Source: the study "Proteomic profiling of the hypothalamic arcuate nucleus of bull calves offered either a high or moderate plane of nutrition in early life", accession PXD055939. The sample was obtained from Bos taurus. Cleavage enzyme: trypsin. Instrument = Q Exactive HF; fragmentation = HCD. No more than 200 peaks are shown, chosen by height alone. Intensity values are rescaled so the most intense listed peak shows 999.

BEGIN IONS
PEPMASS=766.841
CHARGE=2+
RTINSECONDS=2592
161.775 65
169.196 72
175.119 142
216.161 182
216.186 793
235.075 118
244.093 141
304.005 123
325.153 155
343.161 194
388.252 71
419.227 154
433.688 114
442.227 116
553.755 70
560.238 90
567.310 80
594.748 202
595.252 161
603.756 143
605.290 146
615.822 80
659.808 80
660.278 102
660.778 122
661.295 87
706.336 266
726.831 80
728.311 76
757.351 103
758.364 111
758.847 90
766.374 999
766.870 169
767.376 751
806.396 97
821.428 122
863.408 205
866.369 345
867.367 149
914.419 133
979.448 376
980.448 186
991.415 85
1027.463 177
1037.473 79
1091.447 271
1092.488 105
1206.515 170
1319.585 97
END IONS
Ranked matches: {"ENVVYEADM[Oxidation]QYR": "99%"}
Modified residues: oxidation on M9 | Chemical formula: C65H97N17O24S | Monoisotopic mass: 1531.6613 Da | Intensity explained: 13% | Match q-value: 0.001 | Species: Bos taurus
Labelled peaks: y(1) 175.119 | b(2) 244.093 | b(3)-H2O 325.153 | b(3) 343.161 | b(4) 442.227 | b(5) 605.290 | y(8) 1091.447